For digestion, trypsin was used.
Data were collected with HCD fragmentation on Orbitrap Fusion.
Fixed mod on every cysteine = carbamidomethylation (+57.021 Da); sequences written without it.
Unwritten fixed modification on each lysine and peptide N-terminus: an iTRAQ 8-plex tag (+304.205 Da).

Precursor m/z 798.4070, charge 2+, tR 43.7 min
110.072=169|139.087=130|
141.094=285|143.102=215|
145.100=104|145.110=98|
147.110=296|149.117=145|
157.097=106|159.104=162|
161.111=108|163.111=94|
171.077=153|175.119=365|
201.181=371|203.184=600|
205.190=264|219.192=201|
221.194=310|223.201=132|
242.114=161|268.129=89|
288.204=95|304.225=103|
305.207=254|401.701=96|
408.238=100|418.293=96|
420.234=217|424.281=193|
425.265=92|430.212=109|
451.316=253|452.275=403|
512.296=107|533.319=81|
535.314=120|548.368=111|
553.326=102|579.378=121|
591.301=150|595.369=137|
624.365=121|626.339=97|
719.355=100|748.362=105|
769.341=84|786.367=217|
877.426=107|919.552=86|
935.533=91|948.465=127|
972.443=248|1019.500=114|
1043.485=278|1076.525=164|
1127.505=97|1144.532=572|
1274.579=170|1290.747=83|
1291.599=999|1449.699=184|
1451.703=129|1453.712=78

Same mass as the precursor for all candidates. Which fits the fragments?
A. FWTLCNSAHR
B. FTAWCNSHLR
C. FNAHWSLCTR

The answer is FTAWCNSHLR, option B.

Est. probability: 0.99
Assigned peaks: 1291.60 [b8-NH3]; 1144.53 [y9]; 452.28 [b1]; 175.12 [y1]; 1043.49 [y8]; 972.44 [y7]; 786.37 [y6]; 424.28 [a1]; 110.07 [immonium H]; 624.37 [b3]; 535.31 [b2-H2O]; 512.30 [y4]; 553.33 [b2]; 408.24 [y3-NH3]; 1127.51 [y9-NH3]; 626.34 [y5]; 288.20 [y2]; 425.27 [y3]; 769.34 [y6-NH3]